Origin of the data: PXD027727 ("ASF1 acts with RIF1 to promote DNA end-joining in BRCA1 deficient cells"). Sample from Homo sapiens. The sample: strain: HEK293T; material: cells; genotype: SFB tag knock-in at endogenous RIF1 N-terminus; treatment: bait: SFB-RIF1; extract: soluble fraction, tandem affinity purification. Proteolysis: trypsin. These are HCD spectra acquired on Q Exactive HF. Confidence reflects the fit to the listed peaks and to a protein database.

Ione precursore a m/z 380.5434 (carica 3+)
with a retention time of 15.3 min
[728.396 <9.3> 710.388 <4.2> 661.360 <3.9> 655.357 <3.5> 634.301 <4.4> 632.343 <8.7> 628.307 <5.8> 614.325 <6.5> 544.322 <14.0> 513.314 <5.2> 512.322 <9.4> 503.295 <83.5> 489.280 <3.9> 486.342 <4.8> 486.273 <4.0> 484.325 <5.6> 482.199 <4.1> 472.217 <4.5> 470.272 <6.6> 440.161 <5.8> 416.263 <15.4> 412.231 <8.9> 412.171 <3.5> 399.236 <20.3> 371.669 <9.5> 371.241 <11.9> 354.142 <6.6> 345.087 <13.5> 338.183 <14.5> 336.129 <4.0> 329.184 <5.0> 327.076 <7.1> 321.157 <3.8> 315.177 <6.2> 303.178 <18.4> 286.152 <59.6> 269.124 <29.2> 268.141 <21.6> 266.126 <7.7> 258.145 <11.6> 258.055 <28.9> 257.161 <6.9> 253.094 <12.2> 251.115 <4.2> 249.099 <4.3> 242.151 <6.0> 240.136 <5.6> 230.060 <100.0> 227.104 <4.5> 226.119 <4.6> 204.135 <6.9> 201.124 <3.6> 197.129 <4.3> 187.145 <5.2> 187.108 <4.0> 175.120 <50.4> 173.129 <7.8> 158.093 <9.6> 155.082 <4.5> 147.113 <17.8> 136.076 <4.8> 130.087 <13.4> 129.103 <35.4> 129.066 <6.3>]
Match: ERILTDHQK
Match probability: 99%
Also possible: -
Molecular formula: C48H82N16O16
Calculated mass: 1138.6095 Da
Matched intensity: 35%
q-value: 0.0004
Source protein: Telomere-associated protein RIF1 (RIF1, Q5UIP0)
Location: 1061-1069
Species: Homo sapiens
Residues whose order the peaks leave open: E1-R2, T5-D6, H7-Q8
Labelled peaks: y1-H2O+ at 129.103, y1-NH3+ at 130.087, y1+ at 147.113, y2-H2O+ at 257.161, y2-NH3+ at 258.145, b2-H2O+ at 268.141, b2-NH3+ at 269.124, b2+ at 286.152, int TDH-H2O at 336.129, int TDH at 354.142, a3+ at 371.241, b3+ at 399.236, y3+ at 412.231, int TDHQ at 482.199, a4+ at 484.325, b4+ at 512.322, y5+ at 628.307, b6-H2O+ at 710.388, b6+ at 728.396